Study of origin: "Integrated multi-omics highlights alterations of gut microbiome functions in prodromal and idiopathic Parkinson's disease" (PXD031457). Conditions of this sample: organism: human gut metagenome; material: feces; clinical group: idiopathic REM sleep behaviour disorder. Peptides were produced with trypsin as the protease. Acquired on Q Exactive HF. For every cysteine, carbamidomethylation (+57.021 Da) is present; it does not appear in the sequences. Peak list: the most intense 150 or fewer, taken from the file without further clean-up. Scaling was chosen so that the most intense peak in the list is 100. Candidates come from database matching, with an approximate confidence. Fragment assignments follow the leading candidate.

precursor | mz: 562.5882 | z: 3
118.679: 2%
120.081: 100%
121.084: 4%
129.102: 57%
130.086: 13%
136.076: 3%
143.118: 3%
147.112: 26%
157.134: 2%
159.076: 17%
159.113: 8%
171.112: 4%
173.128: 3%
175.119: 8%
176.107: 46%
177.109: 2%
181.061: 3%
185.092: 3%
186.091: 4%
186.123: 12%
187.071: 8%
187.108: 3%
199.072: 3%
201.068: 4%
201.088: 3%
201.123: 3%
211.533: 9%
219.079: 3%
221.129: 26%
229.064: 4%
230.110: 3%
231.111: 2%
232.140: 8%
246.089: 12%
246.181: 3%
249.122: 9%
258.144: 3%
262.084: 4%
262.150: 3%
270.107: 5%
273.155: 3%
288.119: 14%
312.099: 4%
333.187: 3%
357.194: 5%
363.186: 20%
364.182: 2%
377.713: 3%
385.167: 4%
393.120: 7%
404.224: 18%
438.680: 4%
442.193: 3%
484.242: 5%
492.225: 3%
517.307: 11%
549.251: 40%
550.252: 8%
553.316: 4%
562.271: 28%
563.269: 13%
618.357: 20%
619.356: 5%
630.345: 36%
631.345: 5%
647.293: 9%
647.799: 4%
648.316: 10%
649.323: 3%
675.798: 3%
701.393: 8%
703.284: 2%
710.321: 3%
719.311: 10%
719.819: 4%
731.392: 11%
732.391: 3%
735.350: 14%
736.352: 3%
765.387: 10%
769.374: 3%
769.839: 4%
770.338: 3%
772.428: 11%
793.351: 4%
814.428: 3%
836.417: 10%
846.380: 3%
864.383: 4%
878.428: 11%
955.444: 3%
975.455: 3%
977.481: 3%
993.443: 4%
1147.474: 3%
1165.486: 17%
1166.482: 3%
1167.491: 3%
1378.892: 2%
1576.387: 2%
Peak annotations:
y1 +K	147.112
y3 +SE	363.186
y4 +E	492.225
y5 +G	549.251
y6 +V	648.316
y7 +S	735.350
y8 +E	864.383
y9 +E	993.443
y11 +GD	1165.486
y12++ +K	647.293
y13++ +G	675.798
y14++ +S	719.311
y15++ +T	769.839
b2 +FT	249.122
y1-H2O	129.102
y1-NH3	130.086
y2-H2O	258.144
y8-H2O	846.380
y11-H2O	1147.474
y14-H2O++	710.321
a2	221.129
internal-SGK	273.155
immonium F	120.081
immonium F iso1	121.084
y5 iso1	550.252
y12++ iso1	647.799
y6 iso1	649.323
y14++ iso1	719.819
y7 iso1	736.352
y15++ iso1	770.338
y11 iso1	1166.482
y11 iso2	1167.491
Leading candidate: FTSGKGDEESVGESEK
Estimated confidence: confident, 99%
Competing matches: none found
Theoretical neutral mass: 1684.7428 Da
Explained intensity: 46%
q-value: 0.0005